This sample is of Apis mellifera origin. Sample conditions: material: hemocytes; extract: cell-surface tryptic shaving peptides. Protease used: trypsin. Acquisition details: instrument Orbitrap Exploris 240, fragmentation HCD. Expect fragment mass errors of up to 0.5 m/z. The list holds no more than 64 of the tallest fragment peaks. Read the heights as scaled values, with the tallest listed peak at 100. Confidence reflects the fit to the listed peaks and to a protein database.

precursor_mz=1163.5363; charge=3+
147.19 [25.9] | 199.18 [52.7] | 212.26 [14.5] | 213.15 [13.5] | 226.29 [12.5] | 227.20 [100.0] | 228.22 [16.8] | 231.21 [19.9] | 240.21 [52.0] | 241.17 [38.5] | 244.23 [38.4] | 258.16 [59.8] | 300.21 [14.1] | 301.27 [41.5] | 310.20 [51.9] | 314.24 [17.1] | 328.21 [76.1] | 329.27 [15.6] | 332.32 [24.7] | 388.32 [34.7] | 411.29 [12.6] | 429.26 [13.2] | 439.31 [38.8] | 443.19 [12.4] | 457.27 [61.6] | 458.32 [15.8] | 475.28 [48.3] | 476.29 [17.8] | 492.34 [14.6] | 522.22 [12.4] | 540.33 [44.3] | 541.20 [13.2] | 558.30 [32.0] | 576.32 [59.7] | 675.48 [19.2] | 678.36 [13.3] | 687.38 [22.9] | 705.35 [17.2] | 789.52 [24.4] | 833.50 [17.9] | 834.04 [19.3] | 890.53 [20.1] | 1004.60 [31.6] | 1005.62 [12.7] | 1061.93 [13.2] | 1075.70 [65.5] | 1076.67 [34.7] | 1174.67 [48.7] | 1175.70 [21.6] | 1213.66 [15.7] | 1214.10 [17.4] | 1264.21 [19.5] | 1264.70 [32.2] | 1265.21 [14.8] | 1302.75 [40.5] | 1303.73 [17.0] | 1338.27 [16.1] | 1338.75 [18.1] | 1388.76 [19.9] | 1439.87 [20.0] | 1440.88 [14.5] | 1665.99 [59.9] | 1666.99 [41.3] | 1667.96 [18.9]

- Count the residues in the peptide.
  Length: 32 residues.

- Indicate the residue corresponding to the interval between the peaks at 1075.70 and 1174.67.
  Measured gap 98.97 versus residue mass 99.07: a match to valine (V).

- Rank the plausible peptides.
  EQPETETFTTSVQESEPEHQVANTNVTSSGPK
Confidence: 0.99

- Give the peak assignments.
  147.19 -> y1; 226.29 -> y2-18; 227.20 -> y2-17; 240.21 -> b2-18; 244.23 -> y2; 258.16 -> b2; 301.27 -> y3; 388.32 -> y4; 457.27 -> y5-18; 475.28 -> y5; 476.29 -> y5 M+1; 576.32 -> y6; 675.48 -> y7; 789.52 -> y8; 833.50 -> y16(2+); 890.53 -> y9; 1004.60 -> y10; 1005.62 -> y10 M+1; 1075.70 -> y11; 1076.67 -> y11 M+1; 1174.67 -> y12; 1175.70 -> y12 M+1; 1213.66 -> y23(2+); 1264.21 -> y24(2+); 1302.75 -> y13; 1303.73 -> y13 M+1; 1439.87 -> y14; 1440.88 -> y14 M+1; 1665.99 -> y16; 1666.99 -> y16 M+1

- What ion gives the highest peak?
  mz=227.20; ion=y2-17; description=the last 2 residues (PK), charge 1+ after loss of ammonia